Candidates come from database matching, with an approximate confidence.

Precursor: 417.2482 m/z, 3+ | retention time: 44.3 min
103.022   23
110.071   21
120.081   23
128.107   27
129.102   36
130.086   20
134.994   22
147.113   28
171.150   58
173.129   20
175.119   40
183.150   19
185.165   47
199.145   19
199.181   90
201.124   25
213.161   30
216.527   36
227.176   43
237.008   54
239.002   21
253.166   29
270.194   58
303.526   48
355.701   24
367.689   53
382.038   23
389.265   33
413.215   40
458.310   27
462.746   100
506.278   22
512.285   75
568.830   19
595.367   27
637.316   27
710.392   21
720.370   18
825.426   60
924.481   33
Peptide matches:
#1 ILVVDDHAIVR | 99%
Modified residues: none
Calculated monoisotopic mass: 1248.7190 Da
Precursor error: +3.0 ppm
Matched intensity: 54%
Backbone bonds with an ion: 8 of 10
Protein: Response regulator transcription factor (KB449_04010, A0ABT6TCR6)
Location: 4-14
Measured neutral mass: 1248.723 Da
Order not shown by the fragments: A8-V10
Peak annotations: 462.746 y(8)^2+ | 199.181 a(2) | 512.285 y(9)^2+ | 825.426 y(7) | 171.150 internal VV-28 | 185.165 internal LV-28 | 227.176 b(2) | 175.119 y(1) | 413.215 y(7)^2+ | 924.481 y(8) | 213.161 internal LV | 458.310 y(4) | 595.367 y(5) | 355.701 y(6)^2+ | 710.392 y(6) | 110.071 immonium H | 568.830 y(10)^2+ | 199.145 internal VV

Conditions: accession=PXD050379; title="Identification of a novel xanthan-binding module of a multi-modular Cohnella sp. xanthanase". Sample origin: Cohnella sp. Cleavage enzyme: trypsin. Data were collected with HCD fragmentation on Q Exactive HF.